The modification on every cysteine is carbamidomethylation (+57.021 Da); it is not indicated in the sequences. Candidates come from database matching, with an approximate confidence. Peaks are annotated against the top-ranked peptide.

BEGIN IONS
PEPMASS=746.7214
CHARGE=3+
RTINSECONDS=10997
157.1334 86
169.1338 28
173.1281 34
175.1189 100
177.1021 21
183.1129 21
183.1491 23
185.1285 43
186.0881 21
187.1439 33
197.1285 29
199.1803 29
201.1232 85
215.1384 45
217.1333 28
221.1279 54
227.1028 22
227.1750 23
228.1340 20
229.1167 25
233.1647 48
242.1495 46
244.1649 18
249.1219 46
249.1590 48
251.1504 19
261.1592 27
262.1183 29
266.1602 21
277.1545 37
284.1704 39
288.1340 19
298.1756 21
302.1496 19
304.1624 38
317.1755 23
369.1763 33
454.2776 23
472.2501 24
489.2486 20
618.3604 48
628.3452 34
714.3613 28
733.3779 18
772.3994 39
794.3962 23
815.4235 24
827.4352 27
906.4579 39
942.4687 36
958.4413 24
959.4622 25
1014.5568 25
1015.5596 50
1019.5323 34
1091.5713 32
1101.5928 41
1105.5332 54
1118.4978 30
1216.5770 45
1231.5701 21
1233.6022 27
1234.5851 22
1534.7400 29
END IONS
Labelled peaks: 284.1704 (y2 +HK); 454.2776 (y4 +GI); 714.3613 (y6 +ME); 827.4352 (y7 +L); 942.4687 (y8 +D); 1105.5332 (y9 +Y); 1233.6022 (y10 +Q); 1534.7400 (y13 +STL); 185.1285 (b2 +AL); 242.1495 (b3 +G); 266.1602 (y2-H2O); 1216.5770 (y10-NH3); 815.4235 (y14-H2O^2); 472.2501 (b5-H2O); 157.1334 (a2)
Putative IDs:
1. ALGFTTLSTLQYDLMEGIHK - 0.99
Theoretical neutral mass: 2237.1402 Da
Precursor mass error: +1.0 ppm
Intensity explained: 26%
Measured neutral mass: 2237.142 Da

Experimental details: The sample was prepared from Schistosoma mansoni. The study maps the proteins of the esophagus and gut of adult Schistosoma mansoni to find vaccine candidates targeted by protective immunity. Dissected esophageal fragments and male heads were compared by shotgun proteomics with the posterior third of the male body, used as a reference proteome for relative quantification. Adult worms perfused from mice at 45 days, fixed in RNAlater, microdissected; sonicated, RapiGest denaturation, reduction/alkylation, trypsin digestion; nano-LC-MS/MS DDA on Q Exactive HF, Orbitrap Fusion (CID/HCD) or Q Exactive (geLC). Sample conditions: material: male head; time: adult, 45 days after mouse infection; sex: male. Digested with trypsin.